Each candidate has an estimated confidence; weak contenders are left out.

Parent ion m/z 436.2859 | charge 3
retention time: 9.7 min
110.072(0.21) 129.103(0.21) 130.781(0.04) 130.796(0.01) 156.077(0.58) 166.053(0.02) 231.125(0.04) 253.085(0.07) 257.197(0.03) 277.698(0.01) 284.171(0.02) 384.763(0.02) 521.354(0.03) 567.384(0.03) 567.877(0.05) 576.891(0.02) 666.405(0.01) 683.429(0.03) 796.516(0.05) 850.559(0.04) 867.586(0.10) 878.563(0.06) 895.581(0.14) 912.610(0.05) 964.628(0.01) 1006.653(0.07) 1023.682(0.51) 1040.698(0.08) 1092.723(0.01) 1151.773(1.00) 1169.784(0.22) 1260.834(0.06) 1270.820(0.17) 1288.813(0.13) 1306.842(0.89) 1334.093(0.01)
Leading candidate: RRIKEIVKKH
Confidence: 0.99
Other contenders: none
Modifications: none
Chemical formula: C58H107N21O13
Calculated mass: 1305.8357 Da
Precursor error: +0.1 ppm
Intensity explained: 75%
Neutral mass: 1305.836 Da
Peak annotations:
ion	m/z
y1	156.077
y2	284.171
b4 2+	277.698
b5	683.429
b6	796.516
b7	895.581
b8	1023.682
b9	1151.773
b5-NH3	666.405
b7-NH3	878.563
b8-NH3	1006.653
b9-H2O 2+	567.384
b9-NH3 2+	567.877
a7	867.586
precursor	1306.842
internal-KK	257.197
imm. H	110.072

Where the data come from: Organism of origin: Homo sapiens. Recorded for this sample: material: ovarian tumor tissue; clinical group: high-grade serous ovarian carcinoma; extract: MHC class I immunoprecipitated peptides (W6/32). Note that the peptides were measured with no protease digestion. Acquisition was done on Q Exactive HF.